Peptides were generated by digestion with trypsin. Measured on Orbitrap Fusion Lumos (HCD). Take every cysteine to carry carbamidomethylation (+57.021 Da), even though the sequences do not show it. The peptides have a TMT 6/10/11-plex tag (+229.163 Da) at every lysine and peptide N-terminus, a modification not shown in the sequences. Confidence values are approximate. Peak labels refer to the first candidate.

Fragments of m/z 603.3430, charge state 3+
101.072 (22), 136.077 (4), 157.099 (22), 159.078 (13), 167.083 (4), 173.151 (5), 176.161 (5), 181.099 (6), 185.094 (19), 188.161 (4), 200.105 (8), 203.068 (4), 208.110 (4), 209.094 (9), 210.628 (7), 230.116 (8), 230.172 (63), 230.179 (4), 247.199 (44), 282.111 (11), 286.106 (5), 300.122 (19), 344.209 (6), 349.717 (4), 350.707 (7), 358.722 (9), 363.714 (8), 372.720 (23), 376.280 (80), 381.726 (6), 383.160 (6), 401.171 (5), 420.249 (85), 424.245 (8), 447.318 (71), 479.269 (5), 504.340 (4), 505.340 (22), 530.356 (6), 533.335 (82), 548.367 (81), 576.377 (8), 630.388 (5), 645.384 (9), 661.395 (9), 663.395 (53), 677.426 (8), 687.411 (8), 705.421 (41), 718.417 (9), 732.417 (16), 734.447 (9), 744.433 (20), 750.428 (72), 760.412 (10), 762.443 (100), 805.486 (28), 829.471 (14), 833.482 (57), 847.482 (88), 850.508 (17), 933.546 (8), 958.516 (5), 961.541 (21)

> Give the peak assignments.
101.07: immonium Q
157.10: internal PS-CO
159.08: internal TG
167.08: internal PS-H2O
185.09: internal PS
200.11: internal AQ
203.07: internal SD
230.12: internal ATG
230.17: intact tag
282.11: internal PSD-H2O
300.12: internal PSD
376.28: y1
401.17: internal PSDT
420.25: b1
424.25: y6++
447.32: y2
479.27: y7-H2O++
505.34: a2
530.36: y3-H2O
533.34: b2
548.37: y3
576.38: a3
645.38: y4-H2O
663.40: y4
677.43: a4
687.41: b4-H2O
705.42: b4
732.42: y5-H2O
734.45: a5
744.43: b5-H2O
750.43: y5
762.44: b5
805.49: a6
829.47: y6-H2O
833.48: b6
847.48: y6
933.55: a7
958.52: y7-NH3
961.54: b7

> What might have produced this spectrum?
W[Trp->Kynurenin]LATGAQPSDTAK
How sure: high
Competing matches: none close

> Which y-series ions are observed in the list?
y1, y2, y3, y4, y5 and y6.